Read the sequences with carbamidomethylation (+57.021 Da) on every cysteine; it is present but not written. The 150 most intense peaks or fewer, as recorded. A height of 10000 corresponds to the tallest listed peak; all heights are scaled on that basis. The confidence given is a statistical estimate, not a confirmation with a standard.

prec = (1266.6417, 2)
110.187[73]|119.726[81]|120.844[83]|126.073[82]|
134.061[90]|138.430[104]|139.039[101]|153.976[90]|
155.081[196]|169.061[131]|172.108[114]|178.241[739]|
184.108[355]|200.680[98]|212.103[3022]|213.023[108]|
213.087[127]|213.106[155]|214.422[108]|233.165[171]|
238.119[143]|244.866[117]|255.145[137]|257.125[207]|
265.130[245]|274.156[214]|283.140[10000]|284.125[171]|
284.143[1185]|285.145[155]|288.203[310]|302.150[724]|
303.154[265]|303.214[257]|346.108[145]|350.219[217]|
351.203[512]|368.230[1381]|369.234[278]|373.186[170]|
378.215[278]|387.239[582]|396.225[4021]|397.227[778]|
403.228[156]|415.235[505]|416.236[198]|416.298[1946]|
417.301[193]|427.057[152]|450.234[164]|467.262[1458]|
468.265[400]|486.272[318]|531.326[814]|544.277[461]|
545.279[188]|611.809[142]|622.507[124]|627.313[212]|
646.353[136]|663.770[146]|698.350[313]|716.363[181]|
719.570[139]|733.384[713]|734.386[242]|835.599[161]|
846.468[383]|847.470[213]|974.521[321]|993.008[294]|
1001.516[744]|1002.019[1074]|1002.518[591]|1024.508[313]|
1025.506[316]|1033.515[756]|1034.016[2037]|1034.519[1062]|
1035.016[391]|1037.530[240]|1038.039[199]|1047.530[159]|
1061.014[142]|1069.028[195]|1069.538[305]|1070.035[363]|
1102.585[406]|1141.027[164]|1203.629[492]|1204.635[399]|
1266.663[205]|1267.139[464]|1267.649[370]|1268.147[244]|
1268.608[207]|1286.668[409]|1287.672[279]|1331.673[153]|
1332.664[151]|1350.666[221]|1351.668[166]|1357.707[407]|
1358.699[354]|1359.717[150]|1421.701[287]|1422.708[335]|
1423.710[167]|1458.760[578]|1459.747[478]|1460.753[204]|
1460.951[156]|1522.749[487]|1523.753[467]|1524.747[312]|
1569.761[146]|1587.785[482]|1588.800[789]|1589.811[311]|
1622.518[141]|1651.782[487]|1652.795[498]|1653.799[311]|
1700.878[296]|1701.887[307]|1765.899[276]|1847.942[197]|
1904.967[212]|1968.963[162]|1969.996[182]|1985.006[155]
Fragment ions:
ion	m/z
b3	283.140
b4	396.225
b2	212.103
y3	416.298
b5	467.262
a4	368.230
b3 isotope	284.143
y18-CH4SO++ isotope	1002.019
y4	531.326
b4 isotope	397.227
y18++	1033.515
y18-CH4SO++	1001.516
int PGF	302.150
y6	733.384
y18-CH4SO++ 2nd isotope	1002.518
y13-CH4SO	1458.760
int PGFI	415.235
y14 isotope	1652.795
y10	1203.629
y13	1522.749
y14	1651.782
y13 isotope	1523.753
int PGFIE	544.277
y11-CH4SO	1286.668
y12-CH4SO	1357.707
y9	1102.585
b5 isotope	468.265
y10 isotope	1204.635
y7	846.468
y19++ 2nd isotope	1070.035
a2	184.108
y12-CH4SO isotope	1358.699
y12 isotope	1422.708
y8	974.521
y18-H2O++	1024.508
y13 2nd isotope	1524.747
y14 2nd isotope	1653.799
y15-CH4SO isotope	1701.887
y19++ isotope	1069.538
y15-CH4SO	1700.878
y12	1421.701
y11-CH4SO isotope	1287.672
a4 isotope	369.234
b4-H2O	378.215
int PGF isotope	303.154
y2	303.214
b3-H2O	265.130
y6 isotope	734.386
y11	1350.666
y7 isotope	847.470
y17-CH4SO	1904.967
int QQ	257.125
int PGFI isotope	416.236
y16-CH4SO	1847.942
int PG	155.081
y19++	1069.028
y3 isotope	417.301
int PGFIE isotope	545.279
y6-NH3	716.363
int APGF	373.186
y12 2nd isotope	1423.710
y11 isotope	1351.668
b5-NH3	450.234
y17	1968.963
b2 isotope	213.106
b3 2nd isotope	285.145
a3	255.145
y5	646.353
Match: (+26)-ANAIAPGFIETAM(ox)TQQLSDDIRK
Certainty: probable, 90%
Alternative assignments: -
Modified residues: an acetaldehyde adduct on the N-terminus and oxidation on M13; Theoretical neutral mass: 2531.2690 Da; Precursor error: -0.1 ppm; Bonds covered: 18 of 22; Precursor neutral mass: 2531.269 Da; Order taken from the database: A1-N2, G7-I9, R22-K23

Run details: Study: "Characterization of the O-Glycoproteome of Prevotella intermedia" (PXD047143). The biological material was derived from Prevotella intermedia ATCC 25611 = DSM 20706. Conditions of this sample: strain: ATCC 25611. The sample was digested using trypsin. MS2 spectra: HCD, acquired on Orbitrap Fusion Lumos.